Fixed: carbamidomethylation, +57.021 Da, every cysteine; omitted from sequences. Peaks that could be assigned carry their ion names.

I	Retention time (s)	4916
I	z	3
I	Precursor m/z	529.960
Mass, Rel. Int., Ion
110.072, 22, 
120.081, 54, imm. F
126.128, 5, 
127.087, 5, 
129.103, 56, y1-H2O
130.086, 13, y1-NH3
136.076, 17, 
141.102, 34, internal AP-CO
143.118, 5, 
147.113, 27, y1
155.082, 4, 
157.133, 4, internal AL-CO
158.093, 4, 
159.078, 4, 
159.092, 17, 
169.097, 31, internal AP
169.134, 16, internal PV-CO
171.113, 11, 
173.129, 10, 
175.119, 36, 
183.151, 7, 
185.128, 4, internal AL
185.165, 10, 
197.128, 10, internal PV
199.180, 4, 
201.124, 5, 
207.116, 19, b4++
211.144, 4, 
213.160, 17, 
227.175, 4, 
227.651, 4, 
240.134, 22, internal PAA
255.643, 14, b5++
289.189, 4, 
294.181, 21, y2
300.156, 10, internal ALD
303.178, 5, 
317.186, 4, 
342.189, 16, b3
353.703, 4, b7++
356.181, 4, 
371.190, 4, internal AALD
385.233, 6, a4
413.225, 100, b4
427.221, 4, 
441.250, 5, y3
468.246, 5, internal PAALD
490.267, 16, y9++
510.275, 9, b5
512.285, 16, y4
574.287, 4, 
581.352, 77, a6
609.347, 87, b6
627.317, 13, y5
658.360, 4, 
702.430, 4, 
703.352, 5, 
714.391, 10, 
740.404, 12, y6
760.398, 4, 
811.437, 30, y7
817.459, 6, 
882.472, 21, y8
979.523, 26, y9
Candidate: RQGAPVPAALDAFFK (0.99)
Mods: none; Calculated mass: 1586.8569 Da; Bond coverage: 12 of 14; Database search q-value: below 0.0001; Protein match: non-specific serine/threonine protein kinase (MXAN_3338, Q1D736); Location: 236-250; Species: Myxococcus xanthus

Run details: Sampled organism(s): Myxococcus xanthus DK 1622. Proteolytic enzyme: trypsin. The peptides were measured on Q Exactive.